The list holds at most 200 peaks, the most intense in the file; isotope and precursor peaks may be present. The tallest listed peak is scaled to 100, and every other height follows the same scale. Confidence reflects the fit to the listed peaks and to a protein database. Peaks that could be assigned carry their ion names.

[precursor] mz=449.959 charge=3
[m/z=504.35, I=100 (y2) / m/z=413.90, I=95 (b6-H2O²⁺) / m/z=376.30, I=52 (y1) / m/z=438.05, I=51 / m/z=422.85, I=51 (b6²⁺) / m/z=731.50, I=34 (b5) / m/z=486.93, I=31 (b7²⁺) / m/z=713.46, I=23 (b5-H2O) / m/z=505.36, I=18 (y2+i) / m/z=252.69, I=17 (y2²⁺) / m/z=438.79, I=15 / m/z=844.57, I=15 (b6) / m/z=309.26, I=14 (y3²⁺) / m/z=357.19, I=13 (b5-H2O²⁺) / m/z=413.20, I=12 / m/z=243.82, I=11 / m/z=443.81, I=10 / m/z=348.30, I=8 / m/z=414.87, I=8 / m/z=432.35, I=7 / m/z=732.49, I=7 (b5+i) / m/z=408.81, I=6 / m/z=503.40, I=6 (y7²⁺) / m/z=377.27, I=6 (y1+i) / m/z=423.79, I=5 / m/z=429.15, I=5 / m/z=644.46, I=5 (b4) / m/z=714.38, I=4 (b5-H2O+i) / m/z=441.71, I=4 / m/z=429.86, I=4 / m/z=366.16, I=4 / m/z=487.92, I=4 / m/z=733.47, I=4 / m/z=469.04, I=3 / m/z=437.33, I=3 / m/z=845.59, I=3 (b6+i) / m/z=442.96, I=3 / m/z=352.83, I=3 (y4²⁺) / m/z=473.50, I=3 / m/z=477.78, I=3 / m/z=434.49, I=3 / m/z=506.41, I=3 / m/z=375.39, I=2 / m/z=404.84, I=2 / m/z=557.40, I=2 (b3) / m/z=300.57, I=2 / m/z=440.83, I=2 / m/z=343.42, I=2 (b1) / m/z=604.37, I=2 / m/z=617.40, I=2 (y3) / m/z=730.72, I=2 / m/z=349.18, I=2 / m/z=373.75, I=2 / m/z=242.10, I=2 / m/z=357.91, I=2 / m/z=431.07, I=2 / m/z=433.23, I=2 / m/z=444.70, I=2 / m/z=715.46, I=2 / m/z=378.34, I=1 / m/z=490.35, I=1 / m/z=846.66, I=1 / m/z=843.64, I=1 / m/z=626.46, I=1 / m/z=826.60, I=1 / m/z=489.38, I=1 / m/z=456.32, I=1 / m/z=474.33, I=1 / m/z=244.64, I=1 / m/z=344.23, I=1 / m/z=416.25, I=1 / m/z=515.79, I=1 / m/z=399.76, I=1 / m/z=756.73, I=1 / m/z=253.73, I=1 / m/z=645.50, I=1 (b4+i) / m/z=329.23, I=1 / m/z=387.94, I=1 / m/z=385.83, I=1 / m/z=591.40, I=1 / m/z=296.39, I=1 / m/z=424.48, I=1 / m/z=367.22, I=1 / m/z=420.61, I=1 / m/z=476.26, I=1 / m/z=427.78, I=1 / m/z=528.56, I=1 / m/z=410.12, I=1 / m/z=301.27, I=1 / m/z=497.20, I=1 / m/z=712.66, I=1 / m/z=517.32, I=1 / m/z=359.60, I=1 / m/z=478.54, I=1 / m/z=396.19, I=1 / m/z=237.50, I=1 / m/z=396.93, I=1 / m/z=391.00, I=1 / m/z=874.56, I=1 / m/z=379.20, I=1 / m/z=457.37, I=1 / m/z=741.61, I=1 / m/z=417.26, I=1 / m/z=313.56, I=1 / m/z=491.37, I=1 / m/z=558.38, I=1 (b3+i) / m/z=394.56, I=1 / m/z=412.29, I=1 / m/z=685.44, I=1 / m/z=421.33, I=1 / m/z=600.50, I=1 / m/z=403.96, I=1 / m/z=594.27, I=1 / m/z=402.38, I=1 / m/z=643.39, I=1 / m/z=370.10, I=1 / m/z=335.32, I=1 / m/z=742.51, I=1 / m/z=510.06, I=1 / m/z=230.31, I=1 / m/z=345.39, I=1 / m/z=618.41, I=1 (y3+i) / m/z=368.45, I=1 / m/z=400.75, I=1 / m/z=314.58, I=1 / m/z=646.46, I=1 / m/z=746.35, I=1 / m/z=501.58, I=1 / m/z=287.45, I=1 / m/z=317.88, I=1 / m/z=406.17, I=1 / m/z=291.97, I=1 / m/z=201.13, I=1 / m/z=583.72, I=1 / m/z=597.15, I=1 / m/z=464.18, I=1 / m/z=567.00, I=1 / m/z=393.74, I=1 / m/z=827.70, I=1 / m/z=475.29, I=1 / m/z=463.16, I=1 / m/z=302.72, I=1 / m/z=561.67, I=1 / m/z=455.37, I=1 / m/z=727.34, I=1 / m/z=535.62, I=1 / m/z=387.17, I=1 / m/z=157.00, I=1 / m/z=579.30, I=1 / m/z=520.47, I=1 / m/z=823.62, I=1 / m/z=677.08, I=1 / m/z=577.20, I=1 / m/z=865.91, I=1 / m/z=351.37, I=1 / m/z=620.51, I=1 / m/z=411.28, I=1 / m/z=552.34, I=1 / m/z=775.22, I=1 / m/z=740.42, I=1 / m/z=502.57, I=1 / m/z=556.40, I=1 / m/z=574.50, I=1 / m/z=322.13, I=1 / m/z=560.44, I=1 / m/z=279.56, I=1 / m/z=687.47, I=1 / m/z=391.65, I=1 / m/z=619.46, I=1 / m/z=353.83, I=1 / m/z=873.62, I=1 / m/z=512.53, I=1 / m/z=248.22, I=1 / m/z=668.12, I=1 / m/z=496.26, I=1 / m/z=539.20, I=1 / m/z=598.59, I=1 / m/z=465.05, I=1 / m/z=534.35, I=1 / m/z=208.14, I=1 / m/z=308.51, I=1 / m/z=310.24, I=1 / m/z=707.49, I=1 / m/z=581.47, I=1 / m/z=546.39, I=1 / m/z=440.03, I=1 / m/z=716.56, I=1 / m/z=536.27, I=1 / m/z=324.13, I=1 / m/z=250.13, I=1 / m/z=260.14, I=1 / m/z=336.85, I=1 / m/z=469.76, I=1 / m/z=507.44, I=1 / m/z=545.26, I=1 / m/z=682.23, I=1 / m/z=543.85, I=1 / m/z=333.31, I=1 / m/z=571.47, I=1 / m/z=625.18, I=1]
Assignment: [TMT6plex]-LLTSSLQK[TMT6plex]
Certainty: firm
Modified residues: a TMT 6/10/11-plex tag on the N-terminus and a TMT 6/10/11-plex tag on K8
Share of listed intensity explained: 64%
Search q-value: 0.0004
Protein: Liprin-beta-1 (PPFIBP1, Q86W92)
Protein positions: 456-463
Taxon: Homo sapiens
Neutral mass: 1346.855 Da
Order taken from the database: L2-T3

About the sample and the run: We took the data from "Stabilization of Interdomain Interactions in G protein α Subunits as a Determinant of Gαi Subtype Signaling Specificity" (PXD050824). Sample: Homo sapiens. The enzyme used for digestion was trypsin. MS2 spectra: CID, acquired on Orbitrap Fusion. MS2 resolution: low (0.5 m/z tolerance).